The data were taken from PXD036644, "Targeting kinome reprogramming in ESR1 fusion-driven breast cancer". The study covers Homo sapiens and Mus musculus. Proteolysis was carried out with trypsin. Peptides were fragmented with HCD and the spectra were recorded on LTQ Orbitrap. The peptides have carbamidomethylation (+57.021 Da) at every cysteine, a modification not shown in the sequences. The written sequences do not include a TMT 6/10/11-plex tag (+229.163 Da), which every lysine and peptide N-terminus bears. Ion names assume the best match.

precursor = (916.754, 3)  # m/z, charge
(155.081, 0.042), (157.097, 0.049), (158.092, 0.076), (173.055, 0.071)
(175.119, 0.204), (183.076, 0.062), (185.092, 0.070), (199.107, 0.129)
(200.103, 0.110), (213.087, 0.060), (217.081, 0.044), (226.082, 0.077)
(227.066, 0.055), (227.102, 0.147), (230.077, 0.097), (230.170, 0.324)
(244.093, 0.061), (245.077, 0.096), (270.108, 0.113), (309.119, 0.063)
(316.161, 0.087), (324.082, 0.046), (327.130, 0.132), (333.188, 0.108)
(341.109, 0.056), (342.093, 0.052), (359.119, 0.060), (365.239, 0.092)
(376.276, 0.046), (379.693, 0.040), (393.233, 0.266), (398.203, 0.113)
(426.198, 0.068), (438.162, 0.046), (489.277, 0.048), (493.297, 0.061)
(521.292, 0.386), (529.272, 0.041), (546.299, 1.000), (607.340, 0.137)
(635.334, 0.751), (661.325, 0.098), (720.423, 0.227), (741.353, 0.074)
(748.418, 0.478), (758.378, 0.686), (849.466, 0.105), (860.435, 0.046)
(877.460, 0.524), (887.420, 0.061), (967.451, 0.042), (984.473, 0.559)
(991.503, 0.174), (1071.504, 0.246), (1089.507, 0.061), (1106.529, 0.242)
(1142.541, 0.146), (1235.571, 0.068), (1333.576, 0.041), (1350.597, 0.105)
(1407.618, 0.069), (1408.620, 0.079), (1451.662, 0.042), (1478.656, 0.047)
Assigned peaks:
| m/z | ion |
|---|---|
| 157.097 | internal GV |
| 158.092 | y1-NH3 |
| 173.055 | internal DG |
| 175.119 | y1 |
| 185.092 | internal SP |
| 199.107 | internal PE-CO |
| 200.103 | internal AQ |
| 213.087 | internal PD |
| 217.081 | internal DE-CO |
| 226.082 | internal EN-H2O |
| 227.066 | internal DE-H2O |
| 227.102 | internal PE |
| 230.077 | internal ND |
| 230.170 | whole tag |
| 244.093 | internal EN |
| 245.077 | internal DE |
| 270.108 | internal PDG |
| 316.161 | y3-NH3 |
| 327.130 | internal PDGG |
| 333.188 | y3 |
| 341.109 | internal END-H2O |
| 359.119 | internal END |
| 365.239 | a1 |
| 379.693 | y8++ |
| 393.233 | b1 |
| 426.198 | internal PDGGV |
| 489.277 | y5 |
| 493.297 | a2 |
| 521.292 | b2 |
| 529.272 | y6-NH3 |
| 546.299 | y6 |
| 607.340 | a3 |
| 635.334 | b3 |
| 661.325 | y7 |
| 720.423 | a4 |
| 741.353 | y8-NH3 |
| 748.418 | b4 |
| 758.378 | y8 |
| 849.466 | a5 |
| 860.435 | b5-NH3 |
| 877.460 | b5 |
| 887.420 | y9 |
| 967.451 | y10-NH3 |
| 984.473 | y10 |
| 991.503 | b6 |
| 1071.504 | y11 |
| 1089.507 | b7-NH3 |
| 1106.529 | b7 |
| 1142.541 | y12 |
| 1235.571 | b8 |
| 1333.576 | b9-NH3 |
| 1350.597 | b9 |
| 1407.618 | b10 |
| 1408.620 | b10 M+1 |
| 1478.656 | b11 |
Interpretation: YQNLENDEDGAQASPEPDGGVGTR
Conf.: high
Monoisotopic mass: 2747.2473 Da
Explained intensity: 95%
Cleavages seen: 21 of 23
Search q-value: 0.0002
Source protein: Transmembrane protein 134 (TMEM134, Q9H6X4)
Taxon: Homo sapiens